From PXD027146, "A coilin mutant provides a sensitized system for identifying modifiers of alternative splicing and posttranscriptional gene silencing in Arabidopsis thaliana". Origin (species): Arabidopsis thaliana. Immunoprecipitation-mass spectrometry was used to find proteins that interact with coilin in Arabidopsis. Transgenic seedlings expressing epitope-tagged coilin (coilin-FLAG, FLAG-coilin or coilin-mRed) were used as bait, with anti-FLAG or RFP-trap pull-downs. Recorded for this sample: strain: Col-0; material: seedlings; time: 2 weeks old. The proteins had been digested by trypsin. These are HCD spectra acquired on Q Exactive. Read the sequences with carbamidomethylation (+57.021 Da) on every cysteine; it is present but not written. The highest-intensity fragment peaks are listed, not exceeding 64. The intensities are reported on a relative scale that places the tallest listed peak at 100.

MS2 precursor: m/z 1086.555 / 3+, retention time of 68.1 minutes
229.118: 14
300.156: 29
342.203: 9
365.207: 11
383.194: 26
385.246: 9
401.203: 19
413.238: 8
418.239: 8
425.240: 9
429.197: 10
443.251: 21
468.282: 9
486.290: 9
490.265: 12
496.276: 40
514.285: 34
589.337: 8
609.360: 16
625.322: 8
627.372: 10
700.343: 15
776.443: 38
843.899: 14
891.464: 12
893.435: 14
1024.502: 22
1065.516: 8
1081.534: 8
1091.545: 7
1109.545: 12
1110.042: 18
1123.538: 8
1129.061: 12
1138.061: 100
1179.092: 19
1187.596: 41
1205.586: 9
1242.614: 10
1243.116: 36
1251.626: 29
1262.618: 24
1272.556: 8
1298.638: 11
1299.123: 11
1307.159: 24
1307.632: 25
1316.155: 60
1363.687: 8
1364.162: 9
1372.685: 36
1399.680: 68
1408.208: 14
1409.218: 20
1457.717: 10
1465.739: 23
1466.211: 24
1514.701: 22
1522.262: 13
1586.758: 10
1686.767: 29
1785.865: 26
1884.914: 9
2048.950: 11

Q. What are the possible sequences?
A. TILDAIEQVGGIYVVTADHGNAEDMVKRDK
Probability: 0.99

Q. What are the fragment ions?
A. y3 at 418.239, y6 at 776.443, y7 at 891.464, y9 at 1091.545, y10 at 1205.586, y11 at 1262.618, y12 at 1399.680, y12++ at 700.343, y13 at 1514.701, y15 at 1686.767, y15++ at 843.899, y16 at 1785.865, y16++ at 893.435, y17 at 1884.914, y18++ at 1024.502, y20++ at 1109.545, y21++ at 1138.061, y22++ at 1187.596, y23++ at 1251.626, y24++ at 1316.155, y25++ at 1372.685, y26++ at 1408.208, y27++ at 1465.739, y28++ at 1522.262, b4 at 443.251, b5 at 514.285, b6 at 627.372, y21-H2O++ at 1129.061, y22-NH3++ at 1179.092, y23-H2O++ at 1242.614, y23-NH3++ at 1243.116, y24-H2O++ at 1307.159, y24-NH3++ at 1307.632, y25-H2O++ at 1363.687, y25-NH3++ at 1364.162, b4-H2O at 425.240, b5-H2O at 496.276, b6-H2O at 609.360, b25-NH3++ at 1298.638, a5 at 486.290, LD internal at 229.118, LDA internal at 300.156, ILD internal at 342.203, ILDA internal at 413.238, DAIE internal at 429.197, y20++ isotope at 1110.042